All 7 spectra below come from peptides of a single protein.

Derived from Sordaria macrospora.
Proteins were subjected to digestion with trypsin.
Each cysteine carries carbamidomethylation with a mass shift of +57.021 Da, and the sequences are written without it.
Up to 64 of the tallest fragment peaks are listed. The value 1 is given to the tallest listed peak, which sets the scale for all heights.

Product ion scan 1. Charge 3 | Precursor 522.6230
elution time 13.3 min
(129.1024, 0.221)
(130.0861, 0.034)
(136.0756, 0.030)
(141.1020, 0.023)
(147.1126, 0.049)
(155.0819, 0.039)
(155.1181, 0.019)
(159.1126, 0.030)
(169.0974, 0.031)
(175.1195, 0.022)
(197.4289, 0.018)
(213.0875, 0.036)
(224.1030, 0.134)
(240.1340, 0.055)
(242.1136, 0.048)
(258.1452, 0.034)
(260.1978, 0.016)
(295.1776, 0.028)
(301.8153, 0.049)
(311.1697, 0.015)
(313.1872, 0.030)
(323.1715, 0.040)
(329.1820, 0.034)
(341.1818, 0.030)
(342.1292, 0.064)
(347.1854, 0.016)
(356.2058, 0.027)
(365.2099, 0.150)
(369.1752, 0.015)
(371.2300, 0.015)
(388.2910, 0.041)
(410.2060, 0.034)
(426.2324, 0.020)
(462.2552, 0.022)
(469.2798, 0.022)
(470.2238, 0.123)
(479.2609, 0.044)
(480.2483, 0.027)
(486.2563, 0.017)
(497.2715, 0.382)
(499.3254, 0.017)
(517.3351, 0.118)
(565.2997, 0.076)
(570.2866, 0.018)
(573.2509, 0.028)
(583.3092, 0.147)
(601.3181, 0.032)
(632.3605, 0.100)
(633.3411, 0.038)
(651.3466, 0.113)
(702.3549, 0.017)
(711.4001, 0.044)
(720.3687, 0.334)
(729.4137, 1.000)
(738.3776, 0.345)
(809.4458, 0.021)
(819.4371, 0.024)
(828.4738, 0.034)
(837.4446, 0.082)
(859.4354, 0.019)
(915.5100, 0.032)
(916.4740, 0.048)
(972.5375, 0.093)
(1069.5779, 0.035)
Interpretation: KEAPAPGSVPDEKLK - confident
Annotated peaks:
129.10	y1-H2O+
130.09	y1-NH3+
141.10	internal-AP-CO
147.11	y1+
155.08	internal-PG
169.10	internal-AP
213.09	internal-PD
224.10	internal-PGS-H2O
240.13	b2-H2O+
242.11	internal-PGS
258.15	b2+
260.20	y2+
311.17	b3-H2O+
323.17	internal-PAPG
329.18	b3+
341.18	internal-PGSV
342.13	internal-PDE
356.21	y6-H2O++
365.21	y6++
369.18	internal-EAPA
371.23	internal-EKL
388.29	y3+
410.21	internal-PAPGS
426.23	b4+
469.28	a5+
470.22	internal-PDEK
479.26	b5-H2O+
480.25	b5-NH3+
486.26	internal-DEKL
497.27	b5+
499.33	y4-H2O+
517.34	y4+
583.31	internal-PDEKL
632.36	y5+
633.34	b7-H2O+
651.35	b7+
711.40	y6-H2O+
720.37	b8-H2O+
729.41	y6+
738.38	b8+
809.45	a9+
819.44	b9-H2O+
828.47	y7+
837.44	b9+
915.51	y8+
972.54	y9+
1069.58	y10+

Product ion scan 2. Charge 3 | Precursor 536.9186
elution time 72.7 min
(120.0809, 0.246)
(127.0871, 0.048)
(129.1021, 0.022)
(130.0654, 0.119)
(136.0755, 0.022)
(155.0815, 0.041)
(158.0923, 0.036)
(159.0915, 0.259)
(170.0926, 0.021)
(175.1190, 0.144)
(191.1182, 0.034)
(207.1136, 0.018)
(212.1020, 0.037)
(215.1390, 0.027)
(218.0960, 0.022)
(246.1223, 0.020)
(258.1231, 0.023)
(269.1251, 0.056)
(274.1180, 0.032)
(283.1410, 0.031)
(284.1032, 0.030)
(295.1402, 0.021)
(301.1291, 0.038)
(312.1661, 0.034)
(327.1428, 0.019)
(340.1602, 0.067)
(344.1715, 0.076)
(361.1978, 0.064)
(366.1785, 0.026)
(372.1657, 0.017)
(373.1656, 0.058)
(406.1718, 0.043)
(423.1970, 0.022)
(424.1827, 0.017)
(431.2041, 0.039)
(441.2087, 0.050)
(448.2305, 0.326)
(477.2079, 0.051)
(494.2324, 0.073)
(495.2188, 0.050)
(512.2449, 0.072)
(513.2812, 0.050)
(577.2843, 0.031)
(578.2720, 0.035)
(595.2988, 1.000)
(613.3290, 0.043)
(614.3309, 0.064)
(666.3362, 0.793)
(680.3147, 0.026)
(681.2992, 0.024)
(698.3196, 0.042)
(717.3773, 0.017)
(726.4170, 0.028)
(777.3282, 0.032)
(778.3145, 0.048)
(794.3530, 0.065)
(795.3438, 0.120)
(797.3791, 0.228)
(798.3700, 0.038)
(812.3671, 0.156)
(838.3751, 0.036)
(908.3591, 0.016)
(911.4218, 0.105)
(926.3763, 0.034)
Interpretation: GPNATAWNMAFSWR - confident
Annotated peaks:
120.08	F immonium
127.09	a2+
155.08	b2+
158.09	y1-NH3+
159.09	W immonium
175.12	y1+
212.10	internal-PN
246.12	internal-SW-CO
258.12	internal-AW
269.13	b3+
274.12	internal-SW
283.14	internal-PNA
301.13	internal-WN
312.17	a4+
340.16	b4+
344.17	y2-NH3+
361.20	y2+
372.17	internal-AWN
423.20	b5-H2O+
424.18	b5-NH3+
431.20	y3-NH3+
441.21	b5+
448.23	y3+
494.23	b6-H2O+
495.22	b6-NH3+
512.24	b6+
577.28	y4-H2O+
578.27	y4-NH3+
595.30	y4+
666.34	y5+
680.31	b7-H2O+
681.30	b7-NH3+
698.32	b7+
794.35	b8-H2O+
795.34	b8-NH3+
797.38	y6+
812.37	b8+
911.42	y7+
926.38	b9-NH3+

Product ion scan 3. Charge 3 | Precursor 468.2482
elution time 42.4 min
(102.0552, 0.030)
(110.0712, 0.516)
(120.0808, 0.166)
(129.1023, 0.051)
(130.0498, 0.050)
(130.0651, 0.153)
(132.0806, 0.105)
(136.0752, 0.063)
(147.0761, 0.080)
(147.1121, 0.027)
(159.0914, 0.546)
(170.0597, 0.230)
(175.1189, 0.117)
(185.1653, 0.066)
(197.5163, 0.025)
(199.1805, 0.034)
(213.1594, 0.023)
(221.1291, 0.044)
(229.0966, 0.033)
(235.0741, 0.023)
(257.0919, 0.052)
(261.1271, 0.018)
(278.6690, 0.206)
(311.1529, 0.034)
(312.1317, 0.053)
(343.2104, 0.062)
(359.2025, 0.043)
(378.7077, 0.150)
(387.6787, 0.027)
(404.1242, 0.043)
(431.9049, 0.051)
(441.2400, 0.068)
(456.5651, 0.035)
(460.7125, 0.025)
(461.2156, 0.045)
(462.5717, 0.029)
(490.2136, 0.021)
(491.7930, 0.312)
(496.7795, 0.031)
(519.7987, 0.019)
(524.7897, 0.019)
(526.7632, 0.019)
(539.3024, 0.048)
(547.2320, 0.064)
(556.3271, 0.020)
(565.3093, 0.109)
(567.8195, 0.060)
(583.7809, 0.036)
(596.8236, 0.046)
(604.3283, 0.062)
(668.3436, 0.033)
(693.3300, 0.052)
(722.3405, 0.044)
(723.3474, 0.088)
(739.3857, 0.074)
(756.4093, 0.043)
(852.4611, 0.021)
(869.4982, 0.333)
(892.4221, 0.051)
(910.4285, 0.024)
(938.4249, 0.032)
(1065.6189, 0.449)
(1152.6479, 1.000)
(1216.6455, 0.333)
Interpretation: WSM(+15.99)LLAEGRPAR - confident
Annotated peaks:
102.06	E immonium
159.09	W immonium
175.12	y1+
278.67	y5++
343.21	y3+
378.71	y7++
462.57	precursor-NH3+++
491.79	y9++
539.30	y5-NH3+
556.33	y5+
565.31	y10++
668.34	y6-NH3+
739.39	y7-NH3+
756.41	y7+
852.46	y8-NH3+
869.50	y8+
1065.62	y10-CH4SO+
1152.65	y11-CH4SO+
1216.65	y11+

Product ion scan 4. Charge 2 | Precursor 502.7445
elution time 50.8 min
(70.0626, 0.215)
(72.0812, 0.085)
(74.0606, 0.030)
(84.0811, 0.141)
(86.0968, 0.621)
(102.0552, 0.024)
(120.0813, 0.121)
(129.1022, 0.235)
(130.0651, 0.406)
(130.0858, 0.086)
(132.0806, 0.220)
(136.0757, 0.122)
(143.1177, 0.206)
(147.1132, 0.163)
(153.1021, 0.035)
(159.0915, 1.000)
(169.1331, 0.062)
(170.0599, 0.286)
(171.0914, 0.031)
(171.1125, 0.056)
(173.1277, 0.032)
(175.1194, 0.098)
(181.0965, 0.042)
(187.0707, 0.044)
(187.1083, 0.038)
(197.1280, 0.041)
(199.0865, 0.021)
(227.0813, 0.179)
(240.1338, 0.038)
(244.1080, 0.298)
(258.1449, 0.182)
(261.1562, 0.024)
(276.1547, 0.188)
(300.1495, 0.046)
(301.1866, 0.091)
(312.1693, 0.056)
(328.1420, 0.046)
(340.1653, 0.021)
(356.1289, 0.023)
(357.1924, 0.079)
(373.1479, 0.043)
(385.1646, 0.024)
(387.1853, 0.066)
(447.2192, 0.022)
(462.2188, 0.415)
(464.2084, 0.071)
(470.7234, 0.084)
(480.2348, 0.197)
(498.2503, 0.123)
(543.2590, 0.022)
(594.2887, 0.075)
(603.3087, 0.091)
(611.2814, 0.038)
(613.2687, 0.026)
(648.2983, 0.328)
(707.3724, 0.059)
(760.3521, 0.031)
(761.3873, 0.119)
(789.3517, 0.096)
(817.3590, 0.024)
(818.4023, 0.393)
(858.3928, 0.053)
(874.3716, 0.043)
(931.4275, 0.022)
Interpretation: WGLWGEEK - confident
Annotated peaks:
84.08	K-NH3 immonium
86.10	L/I immonium
102.06	E immonium
129.10	y1-H2O+
130.09	y1-NH3+
143.12	internal-GL-CO
147.11	y1+
159.09	W immonium
171.11	internal-GL
187.07	internal-GE
244.11	b2+
258.14	y2-H2O+
276.15	y2+
357.19	b3+
373.15	internal-WGE
387.19	y3-H2O+
462.22	y4+
648.30	y5+
761.39	y6+
818.40	y7+

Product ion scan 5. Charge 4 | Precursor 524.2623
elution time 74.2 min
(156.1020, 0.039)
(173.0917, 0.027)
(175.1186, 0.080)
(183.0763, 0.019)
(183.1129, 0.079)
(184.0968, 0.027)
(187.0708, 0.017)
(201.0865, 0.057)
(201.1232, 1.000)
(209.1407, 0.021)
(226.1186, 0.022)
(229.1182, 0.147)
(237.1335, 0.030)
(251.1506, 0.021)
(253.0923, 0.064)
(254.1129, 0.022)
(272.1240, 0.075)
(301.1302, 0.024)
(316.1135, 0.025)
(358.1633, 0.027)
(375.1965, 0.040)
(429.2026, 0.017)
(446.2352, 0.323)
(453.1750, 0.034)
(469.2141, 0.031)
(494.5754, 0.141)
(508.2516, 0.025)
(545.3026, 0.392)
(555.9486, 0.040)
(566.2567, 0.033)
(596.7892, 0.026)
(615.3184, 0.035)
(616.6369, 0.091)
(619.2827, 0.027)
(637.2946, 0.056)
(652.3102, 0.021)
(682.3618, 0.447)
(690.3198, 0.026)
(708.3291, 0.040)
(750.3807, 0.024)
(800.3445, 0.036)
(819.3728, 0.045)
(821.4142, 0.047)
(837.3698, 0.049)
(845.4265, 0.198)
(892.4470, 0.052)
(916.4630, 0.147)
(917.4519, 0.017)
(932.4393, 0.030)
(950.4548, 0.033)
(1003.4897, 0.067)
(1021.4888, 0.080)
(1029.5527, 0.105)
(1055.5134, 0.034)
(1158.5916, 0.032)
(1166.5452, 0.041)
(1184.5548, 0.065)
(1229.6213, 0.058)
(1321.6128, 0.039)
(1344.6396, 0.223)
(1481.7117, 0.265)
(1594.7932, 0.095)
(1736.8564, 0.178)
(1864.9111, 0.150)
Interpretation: DLEAALHDAELAYHVAAER - confident
Annotated peaks:
173.09	internal-EA-CO
175.12	y1+
183.08	internal-EA-H2O
187.07	internal-DA
201.09	internal-EA
201.12	a2+
209.14	internal-HV-CO
229.12	b2+
237.13	internal-HV
251.15	internal-LH
253.09	internal-HD
254.11	internal-EAA-H2O
272.12	internal-EAA
301.13	internal-YH
316.11	internal-DAE
358.16	b3+
375.20	y3+
429.20	b4+
446.24	y4+
453.18	internal-HDAE
494.58	y13+++
545.30	y5+
555.95	y15+++
615.32	y11++
682.36	y6+
750.38	b7+
845.43	y7+
916.46	y8+
1029.55	y9+
1158.59	y10+
1229.62	y11+
1344.64	y12+
1481.71	y13+
1594.79	y14+
1736.86	y16+

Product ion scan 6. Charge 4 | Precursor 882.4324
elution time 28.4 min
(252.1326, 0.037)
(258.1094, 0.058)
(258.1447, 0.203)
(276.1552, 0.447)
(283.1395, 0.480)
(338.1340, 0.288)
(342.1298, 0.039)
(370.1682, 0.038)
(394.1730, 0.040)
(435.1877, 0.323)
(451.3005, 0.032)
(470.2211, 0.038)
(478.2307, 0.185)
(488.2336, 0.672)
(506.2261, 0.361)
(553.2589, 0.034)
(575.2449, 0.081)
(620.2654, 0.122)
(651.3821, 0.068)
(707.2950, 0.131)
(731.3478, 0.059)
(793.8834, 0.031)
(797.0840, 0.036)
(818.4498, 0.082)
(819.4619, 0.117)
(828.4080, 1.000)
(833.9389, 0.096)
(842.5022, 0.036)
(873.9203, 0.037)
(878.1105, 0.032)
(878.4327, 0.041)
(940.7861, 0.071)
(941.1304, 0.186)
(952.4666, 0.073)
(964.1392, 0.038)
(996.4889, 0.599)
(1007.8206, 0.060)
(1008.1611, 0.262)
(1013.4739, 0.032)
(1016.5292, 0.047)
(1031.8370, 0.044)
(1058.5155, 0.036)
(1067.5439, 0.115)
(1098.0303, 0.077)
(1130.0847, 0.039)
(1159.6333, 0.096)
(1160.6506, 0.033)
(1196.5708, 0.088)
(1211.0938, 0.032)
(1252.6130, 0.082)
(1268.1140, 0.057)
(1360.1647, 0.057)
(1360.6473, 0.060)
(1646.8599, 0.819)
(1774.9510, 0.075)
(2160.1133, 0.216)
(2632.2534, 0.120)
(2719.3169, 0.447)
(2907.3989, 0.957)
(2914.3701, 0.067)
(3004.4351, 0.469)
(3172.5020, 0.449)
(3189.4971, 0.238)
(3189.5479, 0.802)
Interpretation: (-17.03)-QPEPANSTSEDEVQEQKPPKKEAPAPGSVPDEK - fairly confident
Annotated peaks:
258.14	y2-H2O+
276.16	y2+
283.14	internal-PAN
338.13	b3+
342.13	internal-PDE
370.17	internal-PANS
435.19	b4+
451.30	internal-KPPK
470.22	y4-H2O+
488.23	y4+
506.23	b5+
553.26	internal-PGSVPD
620.27	b6+
651.38	internal-PPKKEA
707.30	b7+
731.35	y7+
828.41	y8+
878.11	y24+++
940.79	y26+++
996.49	y10+
1007.82	y28+++
1016.53	y19++
1067.54	y11+
1130.08	y21++
1196.57	y12+
1360.16	y25++
1646.86	y16+
1774.95	y17+
2160.11	y20+
2632.25	y24+
2719.32	y25+
2907.40	y27+
3004.44	y28-NH3+
3172.50	y30-NH3+
3189.55	y30+

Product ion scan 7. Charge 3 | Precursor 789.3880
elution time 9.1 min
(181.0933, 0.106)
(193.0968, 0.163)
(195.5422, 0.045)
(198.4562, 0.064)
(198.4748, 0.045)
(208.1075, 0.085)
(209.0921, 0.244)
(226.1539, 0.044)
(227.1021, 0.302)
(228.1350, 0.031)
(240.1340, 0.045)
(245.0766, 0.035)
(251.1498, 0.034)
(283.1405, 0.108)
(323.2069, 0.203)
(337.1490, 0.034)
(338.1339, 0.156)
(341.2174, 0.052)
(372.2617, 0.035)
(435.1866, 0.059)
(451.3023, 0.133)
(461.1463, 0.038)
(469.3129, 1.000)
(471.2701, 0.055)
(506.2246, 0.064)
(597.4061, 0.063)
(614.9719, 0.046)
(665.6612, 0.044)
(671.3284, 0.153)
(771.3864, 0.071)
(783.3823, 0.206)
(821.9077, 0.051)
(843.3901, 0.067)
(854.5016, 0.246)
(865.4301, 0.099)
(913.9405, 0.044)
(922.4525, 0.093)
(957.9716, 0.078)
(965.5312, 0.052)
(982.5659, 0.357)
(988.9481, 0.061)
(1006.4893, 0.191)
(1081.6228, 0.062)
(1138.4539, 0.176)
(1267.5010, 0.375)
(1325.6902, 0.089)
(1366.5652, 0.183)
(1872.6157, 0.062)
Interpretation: QPEPANSTSEDEVQEQKPPKK - confident
Annotated peaks:
208.11	b2-H2O+
209.09	b2-NH3+
226.15	internal-KP
227.10	internal-PE
228.14	internal-VQ
245.08	internal-ED
283.14	internal-PAN
323.21	internal-KPP
337.15	b3-H2O+
338.13	b3-NH3+
372.26	y3+
435.19	b4-NH3+
451.30	y4-H2O+
461.15	internal-SEDE
469.31	y4+
506.22	b5-NH3+
597.41	y5+
671.33	y18+++
771.39	y13++
783.38	precursor-H2O+++
821.91	y14++
854.50	y7+
865.43	y15++
913.94	y16-NH3++
922.45	y16++
957.97	y17++
965.53	y8-NH3+
982.57	y8+
988.95	b18-H2O++
1006.49	y18++
1081.62	y9+
1138.45	b11-H2O+
1267.50	b12-H2O+
1325.69	y11+
1366.57	b13-H2O+

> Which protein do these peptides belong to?
SGT1 protein (SMACR_03192, A0A8S9A196).

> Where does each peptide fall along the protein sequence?
DLEAALHDAELAYHVAAER (51-69), WSMLLAEGRPAR (104-115), GPNATAWNMAFSWR (161-174), QPEPANSTSEDEVQEQKPPKK (209-229), QPEPANSTSEDEVQEQKPPKKEAPAPGSVPDEK (209-241), KEAPAPGSVPDEKLK (229-243), WGLWGEEK (335-342).

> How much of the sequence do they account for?
Covered: 88 of 466 residues = 19%.